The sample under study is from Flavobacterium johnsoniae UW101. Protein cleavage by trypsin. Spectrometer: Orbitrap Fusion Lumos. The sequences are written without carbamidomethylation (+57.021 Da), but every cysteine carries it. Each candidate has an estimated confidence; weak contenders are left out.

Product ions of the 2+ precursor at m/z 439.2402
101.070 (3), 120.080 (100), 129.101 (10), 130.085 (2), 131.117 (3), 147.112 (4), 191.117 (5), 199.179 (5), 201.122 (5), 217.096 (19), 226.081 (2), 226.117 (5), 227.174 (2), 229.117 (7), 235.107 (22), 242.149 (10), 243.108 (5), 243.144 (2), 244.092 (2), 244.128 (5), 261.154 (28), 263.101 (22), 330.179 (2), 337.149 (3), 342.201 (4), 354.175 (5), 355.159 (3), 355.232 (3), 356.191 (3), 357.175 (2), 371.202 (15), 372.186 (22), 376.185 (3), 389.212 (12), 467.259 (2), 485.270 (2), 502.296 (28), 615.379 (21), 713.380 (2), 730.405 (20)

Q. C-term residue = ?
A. K, that is, lysine.

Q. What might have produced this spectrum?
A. FDILQNK
Probability: 99%

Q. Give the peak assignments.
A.
imm(Q): 101.070
imm(F): 120.080
y1-H2O: 129.101
y1-NH3: 130.085
y1: 147.112
internal IL-CO: 199.179
internal DI-CO: 201.122
internal IL: 227.174
internal DI: 229.117
a2: 235.107
internal LQ: 242.149
internal QN: 243.108
y2-H2O: 243.144
y2-NH3: 244.128
y2: 261.154
b2: 263.101
internal DIL: 342.201
internal ILQ: 355.232
internal LQN: 356.191
y3-H2O: 371.202
y3-NH3: 372.186
b3: 376.185
y3: 389.212
y4-NH3: 485.270
y4: 502.296
y5: 615.379
y6-NH3: 713.380
y6: 730.405

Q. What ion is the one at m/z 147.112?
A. The ion y1 accounts for m/z 147.112: the last residue (K), charge 1+.

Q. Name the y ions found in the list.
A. y1, y2, y3, y4, y5 and y6.